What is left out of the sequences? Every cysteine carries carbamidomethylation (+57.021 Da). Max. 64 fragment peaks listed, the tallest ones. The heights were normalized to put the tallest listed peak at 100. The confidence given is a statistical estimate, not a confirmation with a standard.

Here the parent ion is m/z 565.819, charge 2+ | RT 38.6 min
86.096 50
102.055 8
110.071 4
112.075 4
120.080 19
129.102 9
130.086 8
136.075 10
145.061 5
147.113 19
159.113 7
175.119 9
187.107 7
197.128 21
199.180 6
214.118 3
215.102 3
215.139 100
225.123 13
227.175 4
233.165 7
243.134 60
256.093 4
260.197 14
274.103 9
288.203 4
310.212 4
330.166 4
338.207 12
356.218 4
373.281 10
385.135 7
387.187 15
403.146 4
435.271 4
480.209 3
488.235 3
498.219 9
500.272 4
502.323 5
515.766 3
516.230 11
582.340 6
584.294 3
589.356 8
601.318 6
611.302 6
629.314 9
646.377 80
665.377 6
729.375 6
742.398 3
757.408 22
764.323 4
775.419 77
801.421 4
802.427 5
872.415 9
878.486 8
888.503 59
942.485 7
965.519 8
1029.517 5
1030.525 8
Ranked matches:
#1 ELLEGSELIK: 0.99
PTMs: none; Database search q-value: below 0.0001; Precursor neutral mass: 1129.623 Da
Assigned peaks: 215.139: a2, 646.377: y6, 775.419: y7, 243.134: b2, 888.503: y8, 86.096: L/I immonium, 757.408: y7-H2O, 147.113: y1, 387.187: internal-LEGS, 260.197: y2, 225.123: b2-H2O, 338.207: b3-H2O, 373.281: y3, 629.314: b6, 129.102: y1-H2O, 274.103: internal-EGS, 130.086: y1-NH3, 102.055: a1, 589.356: y5, 611.302: b6-H2O, 199.180: internal-LL-CO, 601.318: a6, 502.323: y4, 145.061: internal-GS, 356.218: b3, 403.146: internal-EGSE, 227.175: internal-LL, 330.166: internal-SEL, 256.093: internal-EGS-H2O

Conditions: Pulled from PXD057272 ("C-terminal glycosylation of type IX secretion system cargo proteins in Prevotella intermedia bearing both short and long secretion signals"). Sample from Prevotella intermedia ATCC 25611 = DSM 20706. Proteolysis was carried out with trypsin. The instrument in this experiment was Orbitrap Fusion Lumos.